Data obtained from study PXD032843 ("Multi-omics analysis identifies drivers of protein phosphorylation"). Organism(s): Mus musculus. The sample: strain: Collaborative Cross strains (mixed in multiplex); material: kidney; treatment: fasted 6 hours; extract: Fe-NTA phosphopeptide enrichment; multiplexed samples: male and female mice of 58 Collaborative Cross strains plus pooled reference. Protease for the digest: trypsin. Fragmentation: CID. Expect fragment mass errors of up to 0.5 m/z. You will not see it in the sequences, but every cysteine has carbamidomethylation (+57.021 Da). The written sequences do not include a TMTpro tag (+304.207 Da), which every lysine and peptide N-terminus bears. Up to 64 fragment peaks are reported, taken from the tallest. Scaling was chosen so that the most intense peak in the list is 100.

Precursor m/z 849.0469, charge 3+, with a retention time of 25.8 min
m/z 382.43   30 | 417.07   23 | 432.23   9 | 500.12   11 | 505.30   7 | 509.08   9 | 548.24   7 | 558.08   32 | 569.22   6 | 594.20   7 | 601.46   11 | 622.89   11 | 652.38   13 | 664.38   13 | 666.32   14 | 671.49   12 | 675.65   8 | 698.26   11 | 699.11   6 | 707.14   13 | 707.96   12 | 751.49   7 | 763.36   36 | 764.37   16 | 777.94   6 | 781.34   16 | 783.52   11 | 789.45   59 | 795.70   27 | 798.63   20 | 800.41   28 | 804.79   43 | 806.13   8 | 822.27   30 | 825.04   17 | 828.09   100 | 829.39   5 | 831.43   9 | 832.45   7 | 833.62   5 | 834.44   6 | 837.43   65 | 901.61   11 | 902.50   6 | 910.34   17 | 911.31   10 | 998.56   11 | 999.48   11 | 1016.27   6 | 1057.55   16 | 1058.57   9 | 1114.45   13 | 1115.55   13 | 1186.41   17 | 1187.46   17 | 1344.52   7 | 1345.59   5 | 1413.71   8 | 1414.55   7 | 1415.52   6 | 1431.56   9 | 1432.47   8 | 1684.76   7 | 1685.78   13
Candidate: EAFEEM[+15.9949]EGTSPSS[+79.9663]PPHSVAR
Reliability: 90%
Alternatives: EAFEEM[+15.9949]EGTSPS[+79.9663]SPPHSVAR (10%)
The doubt is over which residue is modified.
Modifications: oxidation on M6 and phosphorylation on S13; Molecular formula: C98[13C]7H163N26[15N]2O41PS; Monoisotopic mass: 2544.1164 Da; Error: +1.0 ppm; Explained intensity: 31%; Bonds covered: 11 of 19; Protein match: Tensin-1 (Tns1, E9Q0S6); Location: 1106-1125; Precursor neutral mass: 2544.119 Da; Stretches of unproven order: E1-A2, M6-E7, G8-T9, P11-S13, S17-R20
Peaks accounted for, assuming the first: 382.43 y(7) 2+, 432.23 y(4), 505.30 b(2), 558.08 y(10) 2+, 569.22 y(5), 601.46 y(11) 2+, 652.38 b(3), 666.32 y(6), 671.49 y(13)-H2O 2+, 763.36 y(7), 764.37 y(7) iso1, 781.34 b(4), 910.34 b(5), 911.31 b(5) iso1, 1057.55 b(16) 2+ or b(6), 1114.45 y(10), 1186.41 b(7), 1344.52 b(9), 1345.59 b(9) iso1, 1431.56 b(10), 1432.47 b(10) iso1, 1684.76 b(13)-H3PO4